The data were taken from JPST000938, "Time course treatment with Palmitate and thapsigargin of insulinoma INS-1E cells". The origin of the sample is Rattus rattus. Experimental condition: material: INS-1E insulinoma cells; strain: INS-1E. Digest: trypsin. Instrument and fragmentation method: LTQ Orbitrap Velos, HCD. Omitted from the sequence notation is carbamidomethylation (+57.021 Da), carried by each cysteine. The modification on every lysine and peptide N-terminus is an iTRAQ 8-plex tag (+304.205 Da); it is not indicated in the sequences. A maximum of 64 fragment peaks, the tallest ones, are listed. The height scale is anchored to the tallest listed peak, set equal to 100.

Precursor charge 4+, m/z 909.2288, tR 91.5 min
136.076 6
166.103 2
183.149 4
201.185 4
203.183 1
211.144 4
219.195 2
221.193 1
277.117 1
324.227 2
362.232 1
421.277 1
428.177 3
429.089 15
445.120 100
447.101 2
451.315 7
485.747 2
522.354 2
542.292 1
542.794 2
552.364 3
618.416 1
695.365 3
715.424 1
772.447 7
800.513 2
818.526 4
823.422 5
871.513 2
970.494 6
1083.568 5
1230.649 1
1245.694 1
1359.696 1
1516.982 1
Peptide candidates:
  GFADQFLFEYSSNYGQAPLPLLVGYTK (highly likely)
Mods: only the fixed ones | Chemical formula: C158[13C]14H253N37[15N]2O47 | Calculated monoisotopic mass: 3632.9016 Da | Error: -4.3 ppm | Share of listed intensity explained: 25% | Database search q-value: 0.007 | Protein match: Vitamin D-binding protein (Gc, P04276) | Residues: 154-180 | Observed mass: 3632.886 Da | Residues the ladder does not order: F2-D4, Y10-L22
Interpreted peaks: 451.315 y1+, 552.364 y2+, 715.424 y3+, 772.447 y4+, 871.513 y5+, 362.232 b1+, 695.365 b4+, 823.422 b5+, 970.494 b6+, 1083.568 b7+, 1230.649 b8+, 1359.696 b9+, 324.227 internal LPL, 421.277 internal PLPL, 136.076 imm(Y)